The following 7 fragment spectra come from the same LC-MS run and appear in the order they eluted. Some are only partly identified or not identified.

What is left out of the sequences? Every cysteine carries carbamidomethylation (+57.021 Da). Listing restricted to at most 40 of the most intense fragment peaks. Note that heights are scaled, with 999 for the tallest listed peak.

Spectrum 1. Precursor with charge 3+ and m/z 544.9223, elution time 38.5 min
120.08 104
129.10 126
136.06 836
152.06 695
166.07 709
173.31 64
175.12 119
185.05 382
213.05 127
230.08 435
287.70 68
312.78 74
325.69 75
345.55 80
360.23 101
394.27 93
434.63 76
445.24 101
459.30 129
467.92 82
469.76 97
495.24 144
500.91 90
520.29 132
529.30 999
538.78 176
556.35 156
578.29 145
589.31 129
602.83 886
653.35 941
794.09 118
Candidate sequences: {"DNTFFRES[Phospho]PVGRK": 0.99}
Mods: phosphorylation on S8
Elemental formula: C68H106N21O24P
Precursor error: -0.4 ppm
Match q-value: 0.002
Precursor neutral mass: 1631.745 Da
Labelled peaks: 360.23 y3, 459.30 y4, 556.35 y5, 578.29 y9^2, 230.08 b2, 129.10 y1-H2O, 529.30 y9-H3PO4^2, 602.83 y10-H3PO4^2, 653.35 y11-H3PO4^2, 213.05 b2-NH3, 120.08 immonium F

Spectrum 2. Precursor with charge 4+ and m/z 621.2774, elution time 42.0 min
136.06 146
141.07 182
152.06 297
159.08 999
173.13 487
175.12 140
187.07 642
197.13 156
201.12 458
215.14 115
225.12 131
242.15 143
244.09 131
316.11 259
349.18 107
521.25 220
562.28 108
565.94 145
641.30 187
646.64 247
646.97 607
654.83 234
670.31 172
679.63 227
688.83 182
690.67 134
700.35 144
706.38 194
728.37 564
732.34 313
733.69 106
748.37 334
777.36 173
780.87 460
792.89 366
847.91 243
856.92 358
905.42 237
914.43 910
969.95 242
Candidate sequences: {"DAELQDQEFGKRDS[Phospho]LGTYSSR": 0.95}
Mods: phosphorylation on S14
Elemental formula: C100H157N30O42P
Precursor error: -0.2 ppm
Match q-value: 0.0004
Precursor neutral mass: 2481.080 Da
Labelled peaks: 175.12 y1, 349.18 y3, 670.31 y6, 777.36 y13^2, 187.07 b2, 316.11 b3, 562.28 y10-H3PO4^2, 654.83 y12-H3PO4^2, 728.37 y13-H3PO4^2, 792.89 y14-H3PO4^2, 856.92 y15-H3PO4^2, 914.43 y16-H3PO4^2, 159.08 a2, 242.15 internal-LQ, 244.09 internal-QD

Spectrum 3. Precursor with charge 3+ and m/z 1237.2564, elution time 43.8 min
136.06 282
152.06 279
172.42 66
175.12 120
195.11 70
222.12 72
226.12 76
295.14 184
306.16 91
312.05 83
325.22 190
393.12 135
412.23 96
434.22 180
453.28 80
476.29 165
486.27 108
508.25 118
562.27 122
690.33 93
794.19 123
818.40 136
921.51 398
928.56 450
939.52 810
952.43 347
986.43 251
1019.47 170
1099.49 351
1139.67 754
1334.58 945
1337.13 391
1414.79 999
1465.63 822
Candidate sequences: {"ISQSAPVKQPPPLAPQS[Phospho]PQGGVMGGSNSNQQQQMR": 0.90}
Mods: phosphorylation on S17
Elemental formula: C151H250N49O54PS2
Precursor error: -0.8 ppm
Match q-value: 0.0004
Precursor neutral mass: 3708.747 Da
Labelled peaks: 175.12 y1, 306.16 y2, 434.22 y3, 562.27 y4, 690.33 y5, 818.40 y6, 1019.47 y8, 1334.58 y12, 1465.63 y13, 952.43 y18^2, 939.52 b9, 1414.79 b14, 1099.49 y21-H3PO4^2, 921.51 b9-H2O, 1337.13 b27-H2O^2, 195.11 internal-PP, 325.22 internal-PVK, 393.12 internal-PQS[Phospho], 453.28 internal-PVKQ

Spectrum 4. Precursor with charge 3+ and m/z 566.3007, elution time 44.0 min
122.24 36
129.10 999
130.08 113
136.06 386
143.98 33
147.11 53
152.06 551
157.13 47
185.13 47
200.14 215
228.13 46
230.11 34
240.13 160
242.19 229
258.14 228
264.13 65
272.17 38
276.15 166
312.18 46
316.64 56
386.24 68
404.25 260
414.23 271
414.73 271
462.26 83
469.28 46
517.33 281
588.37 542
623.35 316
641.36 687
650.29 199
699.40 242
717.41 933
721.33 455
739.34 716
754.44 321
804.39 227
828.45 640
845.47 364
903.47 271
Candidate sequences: {"KIS[Phospho]GTTALQEALKEK": 0.55, "KISGT[Phospho]TALQEALKEK": 0.35}
The peaks do not settle the modification site.
Precursor neutral mass: 1695.880 Da
Labelled peaks for the first candidate: 147.11 y1, 276.15 y2, 404.25 y3, 517.33 y4, 588.37 y5, 717.41 y6, 845.47 y7, 242.19 b2, 739.34 b7, 129.10 y1-H2O, 258.14 y2-H2O, 386.24 y3-H2O, 699.40 y6-H2O, 828.45 y7-NH3, 414.23 y7-H2O^2, 414.73 y7-NH3^2, 469.28 b5-H3PO4, 650.29 b6-H2O, 641.36 b7-H3PO4, 721.33 b7-H2O, 754.44 b8-H3PO4, 157.13 internal-AL-CO, 185.13 internal-AL

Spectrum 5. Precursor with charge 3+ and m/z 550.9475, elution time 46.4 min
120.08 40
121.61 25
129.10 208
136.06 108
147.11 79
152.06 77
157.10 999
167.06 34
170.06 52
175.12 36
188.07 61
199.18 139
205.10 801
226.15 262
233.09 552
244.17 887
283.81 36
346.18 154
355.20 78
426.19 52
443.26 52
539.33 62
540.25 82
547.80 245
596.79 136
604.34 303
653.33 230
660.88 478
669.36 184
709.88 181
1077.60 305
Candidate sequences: {"TMLLLSRS[Phospho]PEAQPK": 0.75, "TMLLLS[Phospho]RSPEAQPK": 0.25}
The peaks do not settle the modification site.
Precursor neutral mass: 1649.821 Da
Labelled peaks for the first candidate: 147.11 y1, 244.17 y2, 443.26 y4, 669.36 y6, 540.25 y9^2, 596.79 y10^2, 653.33 y11^2, 709.88 y12^2, 233.09 b2, 346.18 b3, 129.10 y1-H2O, 226.15 y2-H2O, 355.20 y3-NH3, 547.80 y10-H3PO4^2, 604.34 y11-H3PO4^2, 660.88 y12-H3PO4^2, 205.10 a2, 426.19 internal-PEAQ

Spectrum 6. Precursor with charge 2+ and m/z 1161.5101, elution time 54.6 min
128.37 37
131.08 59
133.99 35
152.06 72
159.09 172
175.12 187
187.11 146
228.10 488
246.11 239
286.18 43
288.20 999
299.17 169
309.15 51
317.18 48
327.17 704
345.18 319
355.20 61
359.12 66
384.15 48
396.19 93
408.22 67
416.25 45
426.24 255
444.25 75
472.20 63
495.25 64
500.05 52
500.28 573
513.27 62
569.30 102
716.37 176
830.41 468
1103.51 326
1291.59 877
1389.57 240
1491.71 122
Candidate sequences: {"SASVVSSDSISTSADNFS[Phospho]PDLR": 0.99}
Mods: phosphorylation on S18
Elemental formula: C92H149N26O42P
Precursor error: -0.2 ppm
Precursor neutral mass: 2321.006 Da
Labelled peaks: 175.12 y1, 288.20 y2, 500.28 y4, 1389.57 y12, 246.11 b3, 345.18 b4, 444.25 b5, 569.30 y5-H3PO4, 716.37 y6-H3PO4, 830.41 y7-H3PO4, 1291.59 y12-H3PO4, 1491.71 y14-H3PO4, 228.10 b3-H2O, 327.17 b4-H2O, 426.24 b5-H2O, 513.27 b6-H2O, 1103.51 b12-H2O, 131.08 a2, 317.18 a4, 416.25 a5, 187.11 internal-SV, 286.18 internal-SVV

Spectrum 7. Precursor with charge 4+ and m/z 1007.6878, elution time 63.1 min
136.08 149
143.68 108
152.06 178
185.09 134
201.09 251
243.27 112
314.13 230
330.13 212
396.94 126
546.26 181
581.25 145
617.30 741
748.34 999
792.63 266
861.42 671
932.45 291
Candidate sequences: {"[Acetyl]-AAEEPQQQKQEPLGS[Phospho]DSEGVNCLAYDEAIMAQQDR": 0.20, "[Acetyl]-AAEEPQQQKQEPLGSDS[Phospho]EGVNCLAYDEAIMAQQDR": 0.20, "[Acetyl]-AAEEPQQQKQEPLGSDSEGVNCLAY[Phospho]DEAIMAQQDR": 0.15, "something unlisted": 0.45}
The peaks do not settle the modification site.
Precursor neutral mass: 4026.722 Da
Labelled peaks for the first candidate: 546.26 y4, 617.30 y5, 748.34 y6, 861.42 y7, 932.45 y8, 185.09 b2, 314.13 b3, 201.09 internal-AE, 330.13 internal-AEE, 136.08 immonium Y

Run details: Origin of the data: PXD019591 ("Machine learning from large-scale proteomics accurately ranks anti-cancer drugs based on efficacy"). Source organism: Homo sapiens. Recorded for this sample: material: cancer cell line. Digest: trypsin. Tandem mass spectra were obtained on Q Exactive Plus.